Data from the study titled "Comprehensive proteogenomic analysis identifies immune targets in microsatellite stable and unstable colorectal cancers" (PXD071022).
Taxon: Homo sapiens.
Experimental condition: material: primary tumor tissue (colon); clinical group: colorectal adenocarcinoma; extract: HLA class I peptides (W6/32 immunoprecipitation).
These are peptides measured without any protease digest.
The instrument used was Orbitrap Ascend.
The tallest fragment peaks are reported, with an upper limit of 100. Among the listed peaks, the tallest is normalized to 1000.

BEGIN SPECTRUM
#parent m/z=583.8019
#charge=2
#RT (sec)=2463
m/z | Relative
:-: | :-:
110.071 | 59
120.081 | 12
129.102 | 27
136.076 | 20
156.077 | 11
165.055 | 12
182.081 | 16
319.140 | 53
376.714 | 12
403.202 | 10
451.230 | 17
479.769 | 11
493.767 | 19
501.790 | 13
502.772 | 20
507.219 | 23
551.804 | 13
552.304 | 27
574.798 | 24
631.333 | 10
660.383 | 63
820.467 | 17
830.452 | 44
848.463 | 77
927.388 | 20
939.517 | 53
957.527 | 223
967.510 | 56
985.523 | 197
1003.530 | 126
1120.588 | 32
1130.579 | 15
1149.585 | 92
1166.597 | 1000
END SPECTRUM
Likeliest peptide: RKFLDTSHY [0.90]
PTMs: none
Elemental formula: C53H79N15O15
Calculated monoisotopic mass: 1165.5880 Da
Precursor error: +1.1 ppm
Matched intensity: 78%
Bond coverage: 3 of 8
Species: Homo sapiens
Precursor neutral mass: 1165.589 Da
Order not fixed by the main ion series: R1-D5, T6-S7
Interpreted peaks:
precursor	1166.597
a8	957.527
b8	985.523
b7	848.463
b5	660.383
imm. H	110.071
b8-18	967.510
y2	319.140
b7-18	830.452
precursor-18^2	574.798
y4	507.219
imm. Y	136.076
a7	820.467
y1	182.081
imm. F	120.081